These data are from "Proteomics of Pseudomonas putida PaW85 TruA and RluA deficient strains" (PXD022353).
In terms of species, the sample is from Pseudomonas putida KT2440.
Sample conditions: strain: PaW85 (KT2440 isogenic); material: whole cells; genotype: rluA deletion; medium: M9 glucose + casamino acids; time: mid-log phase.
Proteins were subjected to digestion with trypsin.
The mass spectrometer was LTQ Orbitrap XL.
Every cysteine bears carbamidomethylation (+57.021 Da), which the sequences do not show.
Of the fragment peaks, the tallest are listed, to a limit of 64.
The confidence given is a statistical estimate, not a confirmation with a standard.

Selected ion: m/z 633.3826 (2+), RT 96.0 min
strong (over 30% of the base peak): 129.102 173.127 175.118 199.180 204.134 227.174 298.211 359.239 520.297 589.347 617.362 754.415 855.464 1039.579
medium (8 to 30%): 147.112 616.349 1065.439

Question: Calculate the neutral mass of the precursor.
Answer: 1264.751 Da, where the mass equals 2 times (m/z − 1.00728).

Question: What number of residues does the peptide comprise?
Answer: Residues: 13.

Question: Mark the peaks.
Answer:
129.102,y1-H2O
147.112,y1
199.180,a2
204.134,y2
227.174,b2
298.211,b3
520.297,y11(2+)
617.362,y7
754.415,y8
855.464,y9
1039.579,y11

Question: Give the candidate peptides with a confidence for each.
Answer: LLAITHGVSAVGK 99%

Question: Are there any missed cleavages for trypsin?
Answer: Zero.